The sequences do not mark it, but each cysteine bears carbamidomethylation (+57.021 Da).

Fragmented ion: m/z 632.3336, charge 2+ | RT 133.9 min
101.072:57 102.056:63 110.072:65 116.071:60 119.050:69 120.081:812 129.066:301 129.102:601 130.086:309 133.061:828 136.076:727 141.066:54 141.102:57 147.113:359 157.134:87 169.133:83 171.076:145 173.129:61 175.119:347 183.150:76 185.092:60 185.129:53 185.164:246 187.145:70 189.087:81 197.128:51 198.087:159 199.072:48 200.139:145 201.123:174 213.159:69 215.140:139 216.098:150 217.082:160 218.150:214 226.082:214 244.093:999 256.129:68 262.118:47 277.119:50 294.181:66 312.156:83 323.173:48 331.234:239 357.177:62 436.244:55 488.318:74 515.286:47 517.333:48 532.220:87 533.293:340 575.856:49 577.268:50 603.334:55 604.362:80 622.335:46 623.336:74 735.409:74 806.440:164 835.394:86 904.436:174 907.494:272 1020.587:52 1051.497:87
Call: N(+0.98)QLTAMSSVLAK
ID confidence: possible
Other possibilities: NQ(+0.98)LTAMSSVLAK (possible)
Precursor neutral mass: 1262.653 Da
Explained peaks (best match): y1 = 147.113, y2 = 218.150, y3 = 331.234, y5 = 517.333, y6 = 604.362, y7 = 735.409, y8 = 806.440, y9 = 907.494, y10 = 1020.587, b2 = 244.093, b3 = 357.177, y1-18 = 129.102, y1-17 = 130.086, y2-18 = 200.139, y2-17 = 201.123, b2-18 = 226.082, a2 = 216.098, p-18(2+) = 623.336, immonium Q = 101.072

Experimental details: Sampled organism(s): Homo sapiens. Sample details: material: primary fibroblasts; treatment: untreated control; extract: nuclear protein fraction; method: LC-MS/MS Q Exactive, data-dependent, label-free. The protease used was trypsin. Fragmentation mode: HCD.